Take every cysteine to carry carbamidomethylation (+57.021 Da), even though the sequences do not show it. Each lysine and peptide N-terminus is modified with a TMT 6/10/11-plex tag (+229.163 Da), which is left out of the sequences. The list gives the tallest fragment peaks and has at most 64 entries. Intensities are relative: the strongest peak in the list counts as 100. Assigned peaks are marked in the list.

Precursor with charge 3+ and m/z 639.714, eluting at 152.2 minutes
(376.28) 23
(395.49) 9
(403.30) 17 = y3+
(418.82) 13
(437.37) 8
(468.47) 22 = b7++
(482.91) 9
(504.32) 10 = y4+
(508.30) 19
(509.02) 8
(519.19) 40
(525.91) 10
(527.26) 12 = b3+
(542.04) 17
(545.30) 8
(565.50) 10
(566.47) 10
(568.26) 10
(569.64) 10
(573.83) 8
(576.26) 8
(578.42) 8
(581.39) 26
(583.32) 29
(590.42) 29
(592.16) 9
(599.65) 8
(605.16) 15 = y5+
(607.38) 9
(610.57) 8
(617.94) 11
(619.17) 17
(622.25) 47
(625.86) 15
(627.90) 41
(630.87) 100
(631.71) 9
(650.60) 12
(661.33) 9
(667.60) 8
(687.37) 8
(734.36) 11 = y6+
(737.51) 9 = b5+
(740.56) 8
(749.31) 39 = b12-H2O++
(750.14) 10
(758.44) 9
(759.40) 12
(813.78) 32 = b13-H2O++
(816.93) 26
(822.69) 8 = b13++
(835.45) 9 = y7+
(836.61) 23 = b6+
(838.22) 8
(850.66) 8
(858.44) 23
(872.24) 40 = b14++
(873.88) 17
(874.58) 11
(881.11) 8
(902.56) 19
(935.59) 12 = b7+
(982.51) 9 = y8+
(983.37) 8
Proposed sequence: LAIPIVVFTETTEVR
ID confidence: 99%
Other contenders: none
Modified residues: only the fixed ones; Intensity explained: 25%; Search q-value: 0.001; Protein's organism: Homo sapiens; Cleavage: one end was not made by the enzyme

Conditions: Source organism: Homo sapiens. Conditions of this sample: fraction: 5. Proteolysis: trypsin. Recorded with CID fragmentation (instrument: Orbitrap Fusion Lumos). Fragment tolerance: 0.5 m/z.